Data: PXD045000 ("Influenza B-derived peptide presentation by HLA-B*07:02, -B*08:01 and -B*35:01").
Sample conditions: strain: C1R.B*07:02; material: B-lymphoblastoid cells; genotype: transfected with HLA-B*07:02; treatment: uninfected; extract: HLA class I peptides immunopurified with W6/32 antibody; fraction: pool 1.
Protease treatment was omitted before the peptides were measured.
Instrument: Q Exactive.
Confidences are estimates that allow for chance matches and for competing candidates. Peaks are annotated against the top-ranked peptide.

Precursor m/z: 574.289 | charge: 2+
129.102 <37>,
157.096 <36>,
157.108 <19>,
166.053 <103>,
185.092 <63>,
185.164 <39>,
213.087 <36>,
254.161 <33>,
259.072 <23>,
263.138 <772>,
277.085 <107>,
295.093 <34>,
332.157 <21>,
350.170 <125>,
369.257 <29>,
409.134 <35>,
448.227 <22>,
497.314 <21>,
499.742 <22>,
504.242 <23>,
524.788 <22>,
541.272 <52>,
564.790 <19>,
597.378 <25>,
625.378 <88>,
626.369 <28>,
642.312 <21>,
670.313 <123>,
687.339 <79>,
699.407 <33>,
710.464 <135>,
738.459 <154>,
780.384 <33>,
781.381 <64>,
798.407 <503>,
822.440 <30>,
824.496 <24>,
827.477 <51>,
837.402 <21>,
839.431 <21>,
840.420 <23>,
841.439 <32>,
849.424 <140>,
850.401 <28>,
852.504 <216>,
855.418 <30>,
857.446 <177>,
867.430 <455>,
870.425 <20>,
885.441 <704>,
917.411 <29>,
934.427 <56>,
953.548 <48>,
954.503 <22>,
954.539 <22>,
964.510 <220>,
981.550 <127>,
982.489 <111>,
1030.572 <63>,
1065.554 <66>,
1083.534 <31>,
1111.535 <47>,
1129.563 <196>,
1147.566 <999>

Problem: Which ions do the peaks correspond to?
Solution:
ion	m/z
int. SP-CO	157.10
int. SP	185.09
b2	254.16
y2	263.14
y3-H2O	332.16
y3	350.17
b5	541.27
int. PASEEK	642.31
b6	670.31
b7-NH3	781.38
b7	798.41
a8	857.45
b8-H2O	867.43
b8	885.44
a9	954.50
b9	982.49
prec	1147.57

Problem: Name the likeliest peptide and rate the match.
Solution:
- RPASEEKSPF 99%

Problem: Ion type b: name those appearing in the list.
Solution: b2, b5, b6, b7, b8 and b9.